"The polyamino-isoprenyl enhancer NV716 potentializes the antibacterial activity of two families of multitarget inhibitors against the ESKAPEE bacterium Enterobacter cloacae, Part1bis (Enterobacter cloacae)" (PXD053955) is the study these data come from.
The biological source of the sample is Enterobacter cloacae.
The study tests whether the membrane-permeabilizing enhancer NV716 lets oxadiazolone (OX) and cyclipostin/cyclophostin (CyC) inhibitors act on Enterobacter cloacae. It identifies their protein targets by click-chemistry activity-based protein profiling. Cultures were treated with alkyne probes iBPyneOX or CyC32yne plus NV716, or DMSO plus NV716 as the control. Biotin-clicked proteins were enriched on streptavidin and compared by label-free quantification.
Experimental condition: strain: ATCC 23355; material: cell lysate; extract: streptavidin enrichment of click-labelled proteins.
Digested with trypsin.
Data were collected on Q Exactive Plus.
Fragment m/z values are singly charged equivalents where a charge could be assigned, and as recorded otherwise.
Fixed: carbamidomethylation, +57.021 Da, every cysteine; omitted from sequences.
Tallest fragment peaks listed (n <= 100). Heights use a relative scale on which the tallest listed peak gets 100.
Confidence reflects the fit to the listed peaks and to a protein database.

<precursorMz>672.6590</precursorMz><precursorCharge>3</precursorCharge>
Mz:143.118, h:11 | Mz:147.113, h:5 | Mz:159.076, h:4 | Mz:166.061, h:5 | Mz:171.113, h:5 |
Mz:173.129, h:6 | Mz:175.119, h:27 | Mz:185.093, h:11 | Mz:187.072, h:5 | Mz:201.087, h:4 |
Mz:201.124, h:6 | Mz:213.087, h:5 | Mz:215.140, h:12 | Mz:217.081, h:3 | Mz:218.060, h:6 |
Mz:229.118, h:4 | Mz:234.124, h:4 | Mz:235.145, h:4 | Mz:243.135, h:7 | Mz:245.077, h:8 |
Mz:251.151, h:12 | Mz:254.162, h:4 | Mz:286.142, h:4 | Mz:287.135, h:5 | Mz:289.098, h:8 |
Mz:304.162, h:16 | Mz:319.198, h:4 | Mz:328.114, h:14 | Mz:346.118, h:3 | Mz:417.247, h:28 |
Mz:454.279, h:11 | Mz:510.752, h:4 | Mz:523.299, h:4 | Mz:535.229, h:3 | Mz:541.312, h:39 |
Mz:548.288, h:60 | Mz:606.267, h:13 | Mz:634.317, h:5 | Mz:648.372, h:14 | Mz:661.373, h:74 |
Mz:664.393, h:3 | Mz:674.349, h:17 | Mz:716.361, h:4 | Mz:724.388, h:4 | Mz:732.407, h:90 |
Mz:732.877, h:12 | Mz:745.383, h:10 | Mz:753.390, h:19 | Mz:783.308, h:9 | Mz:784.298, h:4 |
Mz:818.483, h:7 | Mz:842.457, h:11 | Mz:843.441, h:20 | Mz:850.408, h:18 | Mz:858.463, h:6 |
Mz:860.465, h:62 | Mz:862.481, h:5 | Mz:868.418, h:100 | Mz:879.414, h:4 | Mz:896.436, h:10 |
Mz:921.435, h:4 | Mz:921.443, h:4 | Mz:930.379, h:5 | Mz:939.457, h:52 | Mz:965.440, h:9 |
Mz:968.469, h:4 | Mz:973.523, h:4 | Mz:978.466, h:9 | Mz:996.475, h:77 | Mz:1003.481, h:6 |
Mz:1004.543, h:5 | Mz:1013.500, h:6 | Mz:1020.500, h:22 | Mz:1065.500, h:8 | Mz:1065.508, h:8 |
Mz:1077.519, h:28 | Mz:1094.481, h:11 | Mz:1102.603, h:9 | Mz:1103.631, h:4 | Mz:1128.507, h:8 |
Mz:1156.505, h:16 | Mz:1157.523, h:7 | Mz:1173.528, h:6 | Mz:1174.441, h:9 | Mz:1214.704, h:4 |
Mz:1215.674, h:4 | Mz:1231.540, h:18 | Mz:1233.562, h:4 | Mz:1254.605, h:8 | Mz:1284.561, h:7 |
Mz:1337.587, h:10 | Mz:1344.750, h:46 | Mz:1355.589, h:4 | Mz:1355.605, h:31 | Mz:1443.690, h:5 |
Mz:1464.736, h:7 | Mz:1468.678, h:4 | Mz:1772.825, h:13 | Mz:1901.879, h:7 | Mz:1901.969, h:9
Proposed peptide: RPSLSPDDAGCQALMIER [high]
Formula: C82H138N26O29S2
Calculated mass: 2014.9564 Da
Precursor mass error: -0.6 ppm
Matched intensity: 69%
From protein: Succinyl-diaminopimelate desuccinylase (dapE, A0A377LUS5)
Position in protein: 15-32
Species: Enterobacter cloacae
Measured neutral mass: 2014.955 Da
Fragment ions: 159.076 DA-CO internal | 173.129 SL-CO internal | 175.119 y1 | 185.093 PS internal | 187.072 DA internal | 201.124 SL internal | 213.087 PD internal | 215.140 IE-CO internal | 218.060 GC internal | 243.135 IE internal | 254.162 b2 | 287.135 y2-NH3 | 289.098 CQ internal | 304.162 y2 | 328.114 PDD internal | 346.118 GCQ internal | 417.247 y3 | 454.279 b4 | 510.752 y8(2+) | 523.299 b5-H2O | 541.312 b5 | 548.288 y4 | 661.373 y5 | 732.407 y6 | 753.390 b7 | 842.457 y7-H2O | 843.441 y7-NH3 | 850.408 b8-H2O | 860.465 y7 | 868.418 b8 | 921.435 b17(2+) | 921.443 b9-H2O | 939.457 b9 | 978.466 b10-H2O | 996.475 b10 | 1003.481 y8-NH3 | 1020.500 y8 | 1077.519 y9 | 1128.507 a11 | 1156.505 b11 | 1284.561 b12 | 1337.587 b13-H2O | 1355.605 b13 | 1468.678 b14